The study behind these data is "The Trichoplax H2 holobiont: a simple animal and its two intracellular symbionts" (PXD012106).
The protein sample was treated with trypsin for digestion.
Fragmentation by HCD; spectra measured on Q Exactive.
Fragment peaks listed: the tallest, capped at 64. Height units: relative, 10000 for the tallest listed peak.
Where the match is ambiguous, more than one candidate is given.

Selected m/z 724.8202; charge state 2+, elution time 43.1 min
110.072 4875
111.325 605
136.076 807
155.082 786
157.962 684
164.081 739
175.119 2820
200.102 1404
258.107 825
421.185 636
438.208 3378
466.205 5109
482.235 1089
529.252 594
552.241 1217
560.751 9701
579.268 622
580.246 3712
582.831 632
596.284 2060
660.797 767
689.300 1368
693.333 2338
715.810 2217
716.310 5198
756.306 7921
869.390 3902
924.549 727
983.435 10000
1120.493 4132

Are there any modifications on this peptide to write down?
Yes, the peptide carries carbamidomethylation on C8.

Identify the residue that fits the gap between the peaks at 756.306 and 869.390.
That is a gap of 113.084, so it matches leucine or isoleucine (L/I) (residue mass 113.084).

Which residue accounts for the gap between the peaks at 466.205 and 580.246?
Subtraction gives 114.041, which matches the residue mass of asparagine (N) (114.043).

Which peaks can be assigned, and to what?
175.119 (y1), 482.235 (y4), 596.284 (y5), 756.306 (y6), 869.390 (y7), 983.435 (y8), 1120.493 (y9), 560.751 (y9²⁺), 689.300 (y12²⁺), 200.102 (b3), 466.205 (b5), 580.246 (b6), 693.333 (b7), 552.241 (y9-NH3²⁺), 438.208 (a5), 715.810 (precursor-H2O²⁺), 716.310 (precursor-NH3²⁺), 258.107 (GAE internal), 110.072 (Imm-H), 136.076 (Imm-Y)

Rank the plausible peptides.
AGAEHNIC(cam)NSGYR
Confidence: 0.99